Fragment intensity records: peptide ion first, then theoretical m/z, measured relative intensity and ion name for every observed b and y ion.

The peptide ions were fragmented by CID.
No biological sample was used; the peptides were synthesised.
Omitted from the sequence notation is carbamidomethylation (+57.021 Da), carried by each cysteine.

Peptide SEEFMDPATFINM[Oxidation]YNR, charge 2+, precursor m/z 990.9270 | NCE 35
289.16 1 y2
346.12 4 b3
452.23 4 y3
493.19 9 b4
573.27 1 y9^2
599.26 4 y4
621.80 6 y10^2
624.23 6 b5
679.31 3 y11^2
713.30 27 y5
739.26 27 b6
744.83 3 y12^2
818.37 11 y13^2
826.39 22 y6
836.31 3 b7
882.89 8 y14^2
907.35 15 b8
947.41 7 y15^2
973.46 49 y7
1008.40 11 b9
1074.50 22 y8
1145.54 7 y9
1155.47 10 b10
1242.59 100 y10
1268.55 21 b11
1357.62 40 y11
1382.59 4 b12
1488.66 12 y12
1529.63 5 b13
1635.73 3 y13
1692.69 3 b14
1764.77 1 y14
1806.73 2 b15

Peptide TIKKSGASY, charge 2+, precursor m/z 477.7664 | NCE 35
182.08 12 y1
215.14 11 b2
269.11 12 y2
370.70 44 y7^2
387.23 11 b8^2
427.24 10 y8^2
471.33 24 b4
558.36 11 b5
612.30 19 y6
686.42 17 b7
740.39 100 y7
773.45 6 b8

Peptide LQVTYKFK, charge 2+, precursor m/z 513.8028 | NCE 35
147.11 1 y1
242.15 42 b2
293.17 1 y4^2
294.18 4 y2
341.22 9 b3
367.22 1 b6^2
393.23 2 y6^2
422.28 3 y3
442.27 1 b4
457.26 12 y7^2
585.34 8 y4
605.33 2 b5
686.39 41 y5
733.42 1 b6
785.46 100 y6
880.49 5 b7
913.51 3 y7